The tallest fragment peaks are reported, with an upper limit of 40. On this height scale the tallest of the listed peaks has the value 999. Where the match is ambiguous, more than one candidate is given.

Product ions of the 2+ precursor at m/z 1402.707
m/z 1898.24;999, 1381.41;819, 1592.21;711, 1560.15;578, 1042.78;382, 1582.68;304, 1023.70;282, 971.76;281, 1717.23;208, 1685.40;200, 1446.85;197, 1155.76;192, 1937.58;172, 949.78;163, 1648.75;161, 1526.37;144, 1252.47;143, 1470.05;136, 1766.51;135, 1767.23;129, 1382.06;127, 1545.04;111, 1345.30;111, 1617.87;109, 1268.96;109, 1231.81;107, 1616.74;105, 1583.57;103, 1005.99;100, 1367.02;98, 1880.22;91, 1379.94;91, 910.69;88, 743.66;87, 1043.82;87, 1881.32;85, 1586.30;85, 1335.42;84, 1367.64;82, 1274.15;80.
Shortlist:
1. DADSLYEIPLQLSQQNMDDIVIKR [probable]
Elemental formula: C121H198N32O42S
Bond coverage: 7 of 23
Organism: Staphylococcus aureus
Order taken from the database: A2-D3, S4-I8, P9-Q11, S13-Q14, Q15-D18, D19-R24
Annotated peaks:
| m/z | ion |
|---|---|
| 743.66 | y6 |
| 949.78 | y16(2+) |
| 971.76 | y8-18 |
| 1231.81 | y10 |
| 1252.47 | y21(2+) |
| 1345.30 | y23(2+) |
| 1446.85 | y12 |
| 1560.15 | y13 |
| 1880.22 | y16-18 |
| 1881.32 | y16-18+i |
| 1898.24 | y16 |

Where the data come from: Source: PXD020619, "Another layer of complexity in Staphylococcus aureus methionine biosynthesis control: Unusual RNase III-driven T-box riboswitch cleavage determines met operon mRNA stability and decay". The sample is from Staphylococcus aureus subsp. aureus str. Newman. Conditions of this sample: strain: Newman; material: cells; medium: chemically defined medium without methionine; treatment: methionine addition after methionine deprivation; dose: 10 mM methionine; time: 60 min after methionine addition; method: Orbitrap Elite, label-free. Protease: trypsin. The fragmentation method was CID. Expect fragment mass errors of up to 0.5 m/z.